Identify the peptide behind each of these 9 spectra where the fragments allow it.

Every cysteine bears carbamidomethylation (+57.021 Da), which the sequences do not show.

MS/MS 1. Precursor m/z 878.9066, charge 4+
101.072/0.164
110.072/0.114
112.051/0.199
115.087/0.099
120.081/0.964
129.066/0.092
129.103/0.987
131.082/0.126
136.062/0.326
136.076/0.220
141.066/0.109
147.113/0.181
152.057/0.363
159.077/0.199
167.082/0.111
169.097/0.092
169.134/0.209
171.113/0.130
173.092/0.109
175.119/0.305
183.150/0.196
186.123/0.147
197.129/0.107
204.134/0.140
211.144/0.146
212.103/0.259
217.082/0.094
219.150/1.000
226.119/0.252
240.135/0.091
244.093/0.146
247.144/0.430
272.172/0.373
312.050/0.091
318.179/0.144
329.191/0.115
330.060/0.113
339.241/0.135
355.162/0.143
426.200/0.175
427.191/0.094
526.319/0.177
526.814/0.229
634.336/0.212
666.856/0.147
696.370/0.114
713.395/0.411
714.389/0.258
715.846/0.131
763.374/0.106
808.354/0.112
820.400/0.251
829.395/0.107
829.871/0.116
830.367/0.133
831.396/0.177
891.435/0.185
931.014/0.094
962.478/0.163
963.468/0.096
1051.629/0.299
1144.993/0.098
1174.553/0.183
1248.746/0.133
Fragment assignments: 101.07 = immonium Q; 129.10 = y1-H2O; 131.08 = a2; 141.07 = b2-H2O; 147.11 = y1; 159.08 = b2; 186.12 = y2-H2O; 204.13 = y2; 212.10 = b3-H2O; 318.18 = y3; 526.32 = y10 2+; 696.37 = y7-NH3; 713.40 = y7; 931.01 = y18 2+; 1051.63 = y10
Putative peptide: ASATDS(+79.97)ANESES(+79.97)AAAKPQEASTPVPIKPQAVNGK selected as M+1 10%; ASATDS(+79.97)ANES(+79.97)ESAAAKPQEASTPVPIKPQAVNGK selected as M+1 10%; ASATDSANES(+79.97)ES(+79.97)AAAKPQEASTPVPIKPQAVNGK selected as M+1 5%
The peaks do not settle the modification site.

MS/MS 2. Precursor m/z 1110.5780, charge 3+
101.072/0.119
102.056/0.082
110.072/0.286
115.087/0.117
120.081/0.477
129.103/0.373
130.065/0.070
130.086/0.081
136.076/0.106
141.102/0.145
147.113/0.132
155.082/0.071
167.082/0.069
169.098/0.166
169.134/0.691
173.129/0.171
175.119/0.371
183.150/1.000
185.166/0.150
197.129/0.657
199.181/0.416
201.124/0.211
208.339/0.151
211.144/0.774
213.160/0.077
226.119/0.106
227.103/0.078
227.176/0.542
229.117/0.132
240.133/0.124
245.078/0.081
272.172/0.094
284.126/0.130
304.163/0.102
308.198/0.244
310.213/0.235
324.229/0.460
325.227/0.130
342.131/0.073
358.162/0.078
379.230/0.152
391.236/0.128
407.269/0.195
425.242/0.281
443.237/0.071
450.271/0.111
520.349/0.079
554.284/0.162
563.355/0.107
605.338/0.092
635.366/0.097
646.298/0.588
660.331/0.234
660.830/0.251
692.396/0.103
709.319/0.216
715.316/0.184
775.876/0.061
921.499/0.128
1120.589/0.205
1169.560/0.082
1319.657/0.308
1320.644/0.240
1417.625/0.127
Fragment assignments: 101.07 = immonium Q; 102.06 = immonium E; 175.12 = y1; 199.18 = a2; 227.18 = b2; 240.13 = AAP internal; 304.16 = y2; 308.20 = PLP internal; 310.21 = LPV internal; 324.23 = b3; 342.13 = DEP internal; 358.16 = y6-H3PO4 2+; 425.24 = PVID internal; 450.27 = PPLAA internal; 520.35 = PLPVI internal; 554.28 = PVIDE internal; 563.36 = PPLAAI internal; 605.34 = PPQGPK internal; 646.30 = y5; 660.33 = y12-H3PO4 2+; 660.83 = y12-H3PO4 2+ M+1; 709.32 = y12 2+; 715.32 = y6-H3PO4; 1120.59 = y22-H3PO4 2+; 1169.56 = y22 2+; 1319.66 = y12-H3PO4; 1417.63 = y12
Putative peptide: LLPLPVIDEPPLAAIESAAPPQGPKS(+79.97)PMNER selected as M+2 80%

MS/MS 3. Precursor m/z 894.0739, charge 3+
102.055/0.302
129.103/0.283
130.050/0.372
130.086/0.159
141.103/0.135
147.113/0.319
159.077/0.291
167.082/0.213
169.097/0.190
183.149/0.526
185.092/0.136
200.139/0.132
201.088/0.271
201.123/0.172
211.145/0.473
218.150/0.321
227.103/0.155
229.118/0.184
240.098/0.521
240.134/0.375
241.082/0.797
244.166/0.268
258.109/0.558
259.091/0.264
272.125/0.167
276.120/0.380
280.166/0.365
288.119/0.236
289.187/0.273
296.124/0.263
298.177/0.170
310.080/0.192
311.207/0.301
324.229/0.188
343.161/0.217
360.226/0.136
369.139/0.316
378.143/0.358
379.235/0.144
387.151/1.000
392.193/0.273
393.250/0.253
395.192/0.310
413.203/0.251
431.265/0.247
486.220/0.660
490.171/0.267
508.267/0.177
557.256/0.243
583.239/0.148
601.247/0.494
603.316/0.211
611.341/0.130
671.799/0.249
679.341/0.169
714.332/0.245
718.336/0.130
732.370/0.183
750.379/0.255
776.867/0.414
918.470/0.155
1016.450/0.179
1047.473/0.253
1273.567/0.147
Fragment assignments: 102.06 = a1; 129.10 = y1-H2O; 130.09 = y1-NH3; 147.11 = y1; 201.09 = b2; 240.10 = b3-H2O; 258.11 = b3; 369.14 = b4-H2O; 387.15 = b4; 486.22 = LDEQ internal; 583.24 = b6-H2O; 601.25 = b6
Putative peptide: EAGEDVS(+79.97)ALEANSLDEQARRYFK selected as M+2 25%; EAGEDVSALEANS(+79.97)LDEQARRYFK selected as M+2 25%; EAGEDVSALEANSLDEQARRY(+79.97)FK selected as M+2 5%
The peaks do not settle the modification site.

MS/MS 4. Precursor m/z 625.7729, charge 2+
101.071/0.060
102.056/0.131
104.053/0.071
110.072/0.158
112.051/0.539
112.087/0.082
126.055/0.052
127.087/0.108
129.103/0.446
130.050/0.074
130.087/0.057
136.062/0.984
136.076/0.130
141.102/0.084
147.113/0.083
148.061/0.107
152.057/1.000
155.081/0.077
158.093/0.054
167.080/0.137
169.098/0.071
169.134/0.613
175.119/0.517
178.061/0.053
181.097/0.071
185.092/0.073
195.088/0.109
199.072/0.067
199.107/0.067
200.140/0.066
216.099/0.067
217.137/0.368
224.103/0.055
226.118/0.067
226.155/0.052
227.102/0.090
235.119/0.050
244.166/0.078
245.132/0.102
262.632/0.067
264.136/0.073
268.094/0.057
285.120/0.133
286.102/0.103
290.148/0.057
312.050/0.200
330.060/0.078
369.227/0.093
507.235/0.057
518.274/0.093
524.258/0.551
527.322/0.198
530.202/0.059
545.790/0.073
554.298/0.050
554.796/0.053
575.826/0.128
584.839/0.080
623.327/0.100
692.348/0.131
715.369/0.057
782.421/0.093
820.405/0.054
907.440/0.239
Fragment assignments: 101.07 = immonium Q; 104.05 = immonium M; 110.07 = immonium H; 112.09 = immonium R-NH3; 158.09 = y1-NH3; 175.12 = y1; 217.14 = a2; 245.13 = b2; 290.15 = y2; 507.24 = y4-NH3; 524.26 = y4; 623.33 = y5; 692.35 = y6-H3PO4; 820.41 = y7-H3PO4; 907.44 = y8-H3PO4
Putative peptide: LMSQS(+79.97)VPHDR selected as M+1 75%

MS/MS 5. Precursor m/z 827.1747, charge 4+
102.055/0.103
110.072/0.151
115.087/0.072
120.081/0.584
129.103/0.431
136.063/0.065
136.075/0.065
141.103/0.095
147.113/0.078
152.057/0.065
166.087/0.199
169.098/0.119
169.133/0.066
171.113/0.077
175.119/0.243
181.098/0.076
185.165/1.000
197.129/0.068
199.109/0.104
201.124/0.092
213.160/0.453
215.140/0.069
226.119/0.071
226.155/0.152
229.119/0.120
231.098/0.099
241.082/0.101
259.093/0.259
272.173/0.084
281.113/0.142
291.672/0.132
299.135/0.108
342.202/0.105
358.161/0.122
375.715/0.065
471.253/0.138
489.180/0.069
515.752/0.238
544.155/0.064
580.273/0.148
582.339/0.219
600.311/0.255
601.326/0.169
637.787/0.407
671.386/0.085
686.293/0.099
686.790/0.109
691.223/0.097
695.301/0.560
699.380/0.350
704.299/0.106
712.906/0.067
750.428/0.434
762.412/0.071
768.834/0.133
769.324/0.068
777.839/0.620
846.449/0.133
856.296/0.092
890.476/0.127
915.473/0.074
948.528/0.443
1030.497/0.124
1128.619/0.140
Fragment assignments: 102.06 = immonium E; 175.12 = y1; 185.17 = a2; 213.16 = b2; 272.17 = y2; 291.67 = y6 2+; 342.20 = b3; 358.16 = VEE internal; 375.72 = y8 2+; 471.25 = b4; 489.18 = TEEE internal; 582.34 = y6; 712.91 = y15-H3PO4 2+; 750.43 = y8; 890.48 = y18-H3PO4 2+; 948.53 = y10; 1128.62 = y12-H3PO4
Putative peptide: IVEEITEEEVKKPEEPKAPT(+79.97)PTPAPAAAPR selected as M+1 90%
Share of listed intensity explained: 34%
Cleavages seen: 8 of 29

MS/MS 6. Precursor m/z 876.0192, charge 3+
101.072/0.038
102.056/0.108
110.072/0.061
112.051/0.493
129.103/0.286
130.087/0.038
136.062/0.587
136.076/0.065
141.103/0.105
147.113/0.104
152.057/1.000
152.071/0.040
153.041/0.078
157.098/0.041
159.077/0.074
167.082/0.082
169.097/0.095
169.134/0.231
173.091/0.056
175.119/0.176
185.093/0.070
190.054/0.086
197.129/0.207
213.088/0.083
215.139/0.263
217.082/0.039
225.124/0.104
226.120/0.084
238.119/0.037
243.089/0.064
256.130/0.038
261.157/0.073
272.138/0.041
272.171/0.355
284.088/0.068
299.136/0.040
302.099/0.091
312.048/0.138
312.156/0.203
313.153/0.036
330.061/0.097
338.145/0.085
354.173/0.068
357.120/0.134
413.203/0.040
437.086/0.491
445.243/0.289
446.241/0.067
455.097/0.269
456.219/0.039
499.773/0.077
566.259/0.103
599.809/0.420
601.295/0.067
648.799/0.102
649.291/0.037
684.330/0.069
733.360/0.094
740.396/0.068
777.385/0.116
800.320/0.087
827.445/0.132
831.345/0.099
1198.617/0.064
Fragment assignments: 102.06 = a1; 129.10 = y1-H2O; 130.09 = y1-NH3; 147.11 = y1; 215.14 = a2; 225.12 = b2-H2O; 261.16 = y2; 354.17 = b3-H2O; 445.24 = y4; 601.30 = y6-H3PO4; 800.32 = y7
Putative peptide: ELEGDEAGTGTPVDTSS(+79.97)VTSS(+79.97)PSNK selected as M+1 15%; ELEGDEAGTGTPVDTS(+79.97)SVTSS(+79.97)PSNK selected as M+1 10%; ELEGDEAGTGTPVDT(+79.97)SSVTSS(+79.97)PSNK selected as M+1 10%; ELEGDEAGTGT(+79.97)PVDTSSVTSS(+79.97)PSNK selected as M+1 5%
The peaks do not settle the modification site.

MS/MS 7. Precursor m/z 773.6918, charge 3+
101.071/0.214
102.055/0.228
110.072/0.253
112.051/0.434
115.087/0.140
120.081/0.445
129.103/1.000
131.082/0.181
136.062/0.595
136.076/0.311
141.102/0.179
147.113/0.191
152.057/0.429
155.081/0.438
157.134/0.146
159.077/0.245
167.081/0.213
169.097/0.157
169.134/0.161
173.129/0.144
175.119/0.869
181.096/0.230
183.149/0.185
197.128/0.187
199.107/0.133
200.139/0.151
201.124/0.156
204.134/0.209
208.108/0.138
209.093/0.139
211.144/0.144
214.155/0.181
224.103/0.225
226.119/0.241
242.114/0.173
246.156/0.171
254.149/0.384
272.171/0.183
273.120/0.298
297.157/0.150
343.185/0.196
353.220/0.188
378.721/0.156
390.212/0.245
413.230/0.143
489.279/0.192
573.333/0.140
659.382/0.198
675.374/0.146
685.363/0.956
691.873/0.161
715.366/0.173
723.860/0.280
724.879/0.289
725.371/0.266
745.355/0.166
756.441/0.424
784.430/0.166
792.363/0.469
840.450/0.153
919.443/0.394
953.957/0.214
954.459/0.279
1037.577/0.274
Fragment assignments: -
Putative peptide: no confident match

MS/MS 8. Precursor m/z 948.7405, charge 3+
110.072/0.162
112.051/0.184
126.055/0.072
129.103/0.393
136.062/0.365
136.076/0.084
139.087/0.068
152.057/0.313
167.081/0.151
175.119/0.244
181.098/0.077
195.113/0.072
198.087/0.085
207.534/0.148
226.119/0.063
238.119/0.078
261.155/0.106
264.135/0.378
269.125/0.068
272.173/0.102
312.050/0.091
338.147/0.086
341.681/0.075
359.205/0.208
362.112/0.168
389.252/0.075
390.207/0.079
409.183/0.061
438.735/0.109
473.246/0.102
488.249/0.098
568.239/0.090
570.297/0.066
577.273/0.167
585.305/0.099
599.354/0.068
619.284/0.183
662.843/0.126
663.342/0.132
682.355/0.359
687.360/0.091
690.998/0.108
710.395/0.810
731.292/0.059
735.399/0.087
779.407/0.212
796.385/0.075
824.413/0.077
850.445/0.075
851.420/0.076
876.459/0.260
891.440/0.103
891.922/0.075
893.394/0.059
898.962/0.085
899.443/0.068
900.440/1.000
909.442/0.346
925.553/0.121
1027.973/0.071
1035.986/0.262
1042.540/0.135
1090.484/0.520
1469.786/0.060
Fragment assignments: 110.07 = immonium H; 136.08 = immonium Y; 175.12 = y1; 198.09 = b3-H3PO4; 269.13 = b4-H3PO4; 687.36 = y7; 824.41 = y8; 1035.99 = y20 2+
Putative peptide: GS(+79.97)AAAS(+79.97)PAPPTGQSIDSNYSHGAVNGNR selected as M+1 50%; KVLT(+79.97)EQEGDGDGDGDGDSDDGSIIKGGK 15%
Another sequence also explains some of the peaks.

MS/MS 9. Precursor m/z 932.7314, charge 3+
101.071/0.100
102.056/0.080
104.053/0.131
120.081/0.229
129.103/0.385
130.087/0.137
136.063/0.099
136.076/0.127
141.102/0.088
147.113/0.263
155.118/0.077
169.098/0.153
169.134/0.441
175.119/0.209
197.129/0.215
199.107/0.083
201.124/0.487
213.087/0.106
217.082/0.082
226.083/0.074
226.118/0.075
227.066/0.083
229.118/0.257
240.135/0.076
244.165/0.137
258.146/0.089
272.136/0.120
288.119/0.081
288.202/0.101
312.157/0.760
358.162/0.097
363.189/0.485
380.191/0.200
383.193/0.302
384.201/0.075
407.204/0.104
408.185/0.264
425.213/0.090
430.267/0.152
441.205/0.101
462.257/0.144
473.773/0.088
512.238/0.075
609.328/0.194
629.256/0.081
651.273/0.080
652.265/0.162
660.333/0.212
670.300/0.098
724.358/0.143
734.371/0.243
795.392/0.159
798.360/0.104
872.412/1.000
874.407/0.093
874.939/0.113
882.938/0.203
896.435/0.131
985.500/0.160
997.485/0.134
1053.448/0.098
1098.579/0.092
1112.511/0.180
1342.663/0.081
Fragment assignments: 101.07 = immonium Q; 102.06 = immonium E; 104.05 = immonium M; 120.08 = immonium F; 129.10 = y1-H2O; 130.09 = y1-NH3; 147.11 = y1; 201.12 = a2; 229.12 = b2; 258.15 = y2-H2O; 288.12 = TAD internal; 312.16 = PVD internal; 358.16 = b3; 363.19 = y3; 383.19 = APVD internal; 441.21 = b4-H2O; 462.26 = y4; 512.24 = b5-H2O; 609.33 = y5; 670.30 = b7-H3PO4; 724.36 = y6; 795.39 = y7; 798.36 = b8-H3PO4; 896.44 = y8; 997.49 = y9; 1112.51 = y10
Putative peptide: DLETAS(+79.97)AQDSAPVDAMDTTADFVSEK selected as M+2 45%; DLETASAQDS(+79.97)APVDAMDTTADFVSEK selected as M+2 25%; DLET(+79.97)ASAQDSAPVDAMDTTADFVSEK selected as M+2 25%
The peaks do not settle the modification site.

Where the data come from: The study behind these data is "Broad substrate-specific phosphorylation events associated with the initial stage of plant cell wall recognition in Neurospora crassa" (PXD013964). The sample under study is from Neurospora crassa. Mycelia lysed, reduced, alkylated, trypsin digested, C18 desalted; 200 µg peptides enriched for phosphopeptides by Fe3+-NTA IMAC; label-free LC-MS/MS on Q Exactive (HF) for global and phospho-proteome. The digesting enzyme was trypsin.